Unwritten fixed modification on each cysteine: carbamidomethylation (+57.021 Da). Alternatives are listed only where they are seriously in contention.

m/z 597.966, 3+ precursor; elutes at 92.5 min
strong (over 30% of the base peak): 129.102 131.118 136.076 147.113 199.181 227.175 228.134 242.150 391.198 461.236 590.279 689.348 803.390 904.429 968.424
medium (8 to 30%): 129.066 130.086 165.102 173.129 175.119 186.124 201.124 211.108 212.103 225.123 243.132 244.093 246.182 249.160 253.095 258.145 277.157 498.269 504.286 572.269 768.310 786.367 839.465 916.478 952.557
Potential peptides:
1. VQYLEDQLNVEGQEK - near certain
Modifications: none
Chemical formula: C77H122N20O29
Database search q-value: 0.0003
Neutral mass: 1790.876 Da
Peaks accounted for: 129.102 [y1-H2O], 130.086 [y1-NH3], 136.076 [Imm-Y], 147.113 [y1], 211.108 [b2-NH3], 225.123 [int. LE-H2O], 228.134 [b2], 242.150 [int. QL], 243.132 [int. LE], 244.093 [int. DQ], 249.160 [int. YL-CO], 258.145 [y2-H2O], 277.157 [int. YL], 391.198 [b3], 461.236 [y4], 504.286 [b4], 572.269 [y5-H2O], 590.279 [y5], 689.348 [y6], 786.367 [y7-NH3], 803.390 [y7], 916.478 [y8]

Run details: Organisms in this study: Caenorhabditis elegans and Homo sapiens. Protease used: trypsin. The peptide ions were fragmented by HCD; the mass spectrometer was Q Exactive HF.